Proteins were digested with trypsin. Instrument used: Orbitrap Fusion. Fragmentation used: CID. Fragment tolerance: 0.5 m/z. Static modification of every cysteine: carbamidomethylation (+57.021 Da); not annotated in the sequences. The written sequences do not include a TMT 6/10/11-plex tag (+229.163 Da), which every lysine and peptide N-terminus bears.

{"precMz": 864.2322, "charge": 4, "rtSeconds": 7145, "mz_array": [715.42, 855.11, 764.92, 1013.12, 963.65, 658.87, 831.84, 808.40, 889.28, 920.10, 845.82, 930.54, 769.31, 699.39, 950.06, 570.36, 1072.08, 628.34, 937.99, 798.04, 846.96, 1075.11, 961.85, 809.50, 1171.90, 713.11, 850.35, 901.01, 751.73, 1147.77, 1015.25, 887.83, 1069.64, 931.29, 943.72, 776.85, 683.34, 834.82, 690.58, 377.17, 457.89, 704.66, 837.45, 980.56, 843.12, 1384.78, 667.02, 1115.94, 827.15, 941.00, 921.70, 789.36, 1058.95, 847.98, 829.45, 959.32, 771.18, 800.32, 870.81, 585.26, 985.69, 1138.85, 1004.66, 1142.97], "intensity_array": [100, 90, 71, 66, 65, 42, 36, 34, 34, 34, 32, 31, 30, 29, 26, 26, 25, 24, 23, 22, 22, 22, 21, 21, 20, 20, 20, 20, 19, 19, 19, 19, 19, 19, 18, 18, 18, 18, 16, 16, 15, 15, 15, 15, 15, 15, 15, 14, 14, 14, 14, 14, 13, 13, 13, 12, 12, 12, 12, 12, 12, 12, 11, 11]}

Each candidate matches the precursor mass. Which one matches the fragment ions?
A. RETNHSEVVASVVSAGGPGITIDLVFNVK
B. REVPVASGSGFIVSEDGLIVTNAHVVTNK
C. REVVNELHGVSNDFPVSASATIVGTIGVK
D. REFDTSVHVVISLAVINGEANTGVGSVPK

The answer is B, REVPVASGSGFIVSEDGLIVTNAHVVTNK. Match counts for b and y ions: 2 for A, 26 for B, 6 for C and 6 for D.

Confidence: 99%
Matched peaks:
690.58	y4
789.36	y5
713.11	y11^2
798.04	y13^2
920.10	y15^2
963.65	y16^2
1013.12	y17^2
1069.64	y18^2
1171.90	y20^2
585.26	b10^2
658.87	b11^2
715.42	b12^2
764.92	b13^2
808.40	b14^2
930.54	b16^2
959.32	b17^2
1072.08	b19^2
889.28	b24^3
921.70	b16-H2O^2
980.56	y7-NH3 or y27^3